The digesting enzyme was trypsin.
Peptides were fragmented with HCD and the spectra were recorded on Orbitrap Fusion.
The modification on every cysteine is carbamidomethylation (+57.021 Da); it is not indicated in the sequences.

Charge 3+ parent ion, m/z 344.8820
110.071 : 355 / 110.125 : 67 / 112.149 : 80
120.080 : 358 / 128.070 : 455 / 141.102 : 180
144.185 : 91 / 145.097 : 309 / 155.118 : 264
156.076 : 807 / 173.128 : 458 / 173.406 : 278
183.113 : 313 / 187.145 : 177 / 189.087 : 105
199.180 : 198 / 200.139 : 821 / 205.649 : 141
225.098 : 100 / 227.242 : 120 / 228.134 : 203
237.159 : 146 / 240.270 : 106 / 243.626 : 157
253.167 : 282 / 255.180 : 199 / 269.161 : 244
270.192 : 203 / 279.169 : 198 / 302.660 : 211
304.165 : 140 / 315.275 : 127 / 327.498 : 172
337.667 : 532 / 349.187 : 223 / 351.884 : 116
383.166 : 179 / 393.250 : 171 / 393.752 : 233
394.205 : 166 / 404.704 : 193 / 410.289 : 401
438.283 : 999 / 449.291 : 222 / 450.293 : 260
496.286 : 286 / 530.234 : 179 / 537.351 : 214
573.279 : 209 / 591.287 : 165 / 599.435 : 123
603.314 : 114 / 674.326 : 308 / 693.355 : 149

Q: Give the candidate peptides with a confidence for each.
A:
  LRPAVGGIIH | 0.99

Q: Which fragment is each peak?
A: {"438.283": "b4", "156.076": "y1", "410.289": "a4", "110.071": "immonium H", "496.286": "y5", "253.167": "b2-NH3", "269.161": "y2", "537.351": "b5", "228.134": "int AVG", "270.192": "b2"}

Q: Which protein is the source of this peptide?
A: L-ribulose-5-phosphate 4-epimerase UlaF (ulaF, A0A0D8FSC0), residues 85 to 94.